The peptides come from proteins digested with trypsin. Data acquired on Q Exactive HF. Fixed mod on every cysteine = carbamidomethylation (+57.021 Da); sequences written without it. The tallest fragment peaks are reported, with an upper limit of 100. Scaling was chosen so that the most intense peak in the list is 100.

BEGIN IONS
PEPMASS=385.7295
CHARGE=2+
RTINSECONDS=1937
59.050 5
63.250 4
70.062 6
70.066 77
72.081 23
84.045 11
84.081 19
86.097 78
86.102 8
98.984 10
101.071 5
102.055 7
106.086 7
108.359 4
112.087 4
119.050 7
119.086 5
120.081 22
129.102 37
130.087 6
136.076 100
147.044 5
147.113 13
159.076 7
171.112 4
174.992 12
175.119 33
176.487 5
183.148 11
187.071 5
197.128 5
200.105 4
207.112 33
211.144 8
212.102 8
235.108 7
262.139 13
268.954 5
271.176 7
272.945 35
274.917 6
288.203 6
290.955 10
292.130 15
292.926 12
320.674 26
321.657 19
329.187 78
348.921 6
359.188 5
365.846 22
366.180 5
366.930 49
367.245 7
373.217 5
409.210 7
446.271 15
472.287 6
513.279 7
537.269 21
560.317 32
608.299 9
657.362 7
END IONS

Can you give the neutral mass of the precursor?
In daltons, 769.444, from (m/z − 1.00728) × 2.

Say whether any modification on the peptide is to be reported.
No modification to report.

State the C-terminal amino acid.
R, arginine.

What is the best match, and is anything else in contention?
LPNGTIR 0.95

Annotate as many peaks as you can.
175.12 [y1]; 288.20 [y2]; 446.27 [y4]; 560.32 [y5]; 657.36 [y6]; 329.19 [y6^2+]; 211.14 [b2]; 271.18 [y2-NH3]; 320.67 [y6-NH3^2+]; 183.15 [a2]; 70.07 [imm P]; 86.10 [imm L/I]; 112.09 [imm R-NH3]